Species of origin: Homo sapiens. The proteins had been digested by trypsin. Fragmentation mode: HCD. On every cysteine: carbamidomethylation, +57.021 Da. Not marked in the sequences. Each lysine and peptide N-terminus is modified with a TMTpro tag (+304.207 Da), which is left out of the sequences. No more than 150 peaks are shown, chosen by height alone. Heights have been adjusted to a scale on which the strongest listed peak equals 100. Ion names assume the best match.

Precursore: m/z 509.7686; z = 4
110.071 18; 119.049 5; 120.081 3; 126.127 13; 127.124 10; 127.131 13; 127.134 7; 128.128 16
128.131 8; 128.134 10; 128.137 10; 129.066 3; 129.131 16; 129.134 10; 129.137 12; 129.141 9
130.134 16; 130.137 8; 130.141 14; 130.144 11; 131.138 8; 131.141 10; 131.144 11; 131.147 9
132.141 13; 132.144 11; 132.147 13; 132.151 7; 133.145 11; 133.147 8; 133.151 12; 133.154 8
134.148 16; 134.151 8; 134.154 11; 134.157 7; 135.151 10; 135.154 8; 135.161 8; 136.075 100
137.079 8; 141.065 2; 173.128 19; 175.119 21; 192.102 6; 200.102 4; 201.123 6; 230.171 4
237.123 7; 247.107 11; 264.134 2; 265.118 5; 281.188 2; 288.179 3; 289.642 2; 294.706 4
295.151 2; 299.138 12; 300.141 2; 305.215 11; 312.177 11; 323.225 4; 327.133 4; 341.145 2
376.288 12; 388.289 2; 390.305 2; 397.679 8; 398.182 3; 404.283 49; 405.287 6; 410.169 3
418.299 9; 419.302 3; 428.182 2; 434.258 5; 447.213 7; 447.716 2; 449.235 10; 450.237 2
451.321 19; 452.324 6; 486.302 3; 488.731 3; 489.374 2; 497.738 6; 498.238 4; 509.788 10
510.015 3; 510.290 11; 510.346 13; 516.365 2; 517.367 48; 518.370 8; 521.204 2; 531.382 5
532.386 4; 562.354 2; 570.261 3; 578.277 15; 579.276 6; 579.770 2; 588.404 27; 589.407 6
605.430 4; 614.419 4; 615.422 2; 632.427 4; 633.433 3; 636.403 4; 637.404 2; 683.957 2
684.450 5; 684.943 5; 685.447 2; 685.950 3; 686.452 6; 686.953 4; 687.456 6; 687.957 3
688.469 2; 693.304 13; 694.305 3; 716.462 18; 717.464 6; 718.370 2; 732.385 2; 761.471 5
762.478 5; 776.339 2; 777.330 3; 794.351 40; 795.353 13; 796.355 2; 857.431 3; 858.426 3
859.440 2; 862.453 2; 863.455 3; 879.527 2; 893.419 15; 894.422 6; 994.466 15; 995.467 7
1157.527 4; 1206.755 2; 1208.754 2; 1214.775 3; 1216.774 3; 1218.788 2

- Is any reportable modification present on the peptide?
  None.

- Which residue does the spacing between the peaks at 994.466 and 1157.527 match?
  The peaks are 163.061 apart, matching tyrosine (Y) with residue mass 163.063.

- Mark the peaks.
    175.119 y1
  312.177 y2
  449.235 y3
  578.277 y4
  289.642 y4^2
  693.304 y5
  794.351 y6
  397.679 y6^2
  893.419 y7
  447.213 y7^2
  994.466 y8
  497.738 y8^2
  1157.527 y9
  404.283 b1
  517.367 b2
  588.404 b3
  716.462 b4
  879.527 b5
  295.151 y2-NH3
  776.339 y6-H2O
  777.330 y6-NH3
  488.731 y8-H2O^2
  570.261 y9-H2O^2
  376.288 a1
  489.374 a2
  688.469 a4
  173.128 int TV-CO
  200.102 int AQ
  201.123 int TV
  237.123 int YT-CO
  247.107 int YT-H2O
  265.118 int YT
  299.138 int YY-CO
  327.133 int YY
  410.169 int YYT-H2O
  428.182 int YYT
  110.071 immonium H
  136.075 immonium Y
  305.215 intact tag
  126.127 reporter ion
  127.124 reporter ion
  127.131 reporter ion
  127.134 reporter ion
  128.128 reporter ion
  128.131 reporter ion
  128.134 reporter ion
  128.137 reporter ion
  129.131 reporter ion
  129.134 reporter ion
  129.137 reporter ion
  129.141 reporter ion
  130.134 reporter ion
  130.137 reporter ion
  130.141 reporter ion
  130.144 reporter ion
  131.138 reporter ion
  131.141 reporter ion
  131.144 reporter ion
  131.147 reporter ion
  132.141 reporter ion
  132.144 reporter ion
  132.147 reporter ion
  132.151 reporter ion
  133.145 reporter ion
  133.147 reporter ion
  133.151 reporter ion
  133.154 reporter ion
  134.148 reporter ion
  134.151 reporter ion
  134.154 reporter ion
  134.157 reporter ion
  135.151 reporter ion
  135.154 reporter ion
  135.161 reporter ion
  137.079 immonium Y M+1
  300.141 int YY-CO M+1
  398.182 y6^2 M+1
  405.287 b1 M+1
  447.716 y7^2 M+1
  450.237 y3 M+1
  498.238 y8^2 M+1
  518.370 b2 M+1
  579.276 y4 M+1
  589.407 b3 M+1
  694.305 y5 M+1
  717.464 b4 M+1
  795.353 y6 M+1
  796.355 y6 M+2
  894.422 y7 M+1
  995.467 y8 M+1

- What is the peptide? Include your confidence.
  VLAQYYTVTDEHHR (confidence 0.99)

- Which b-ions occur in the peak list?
  b1, b2, b3, b4 and b5.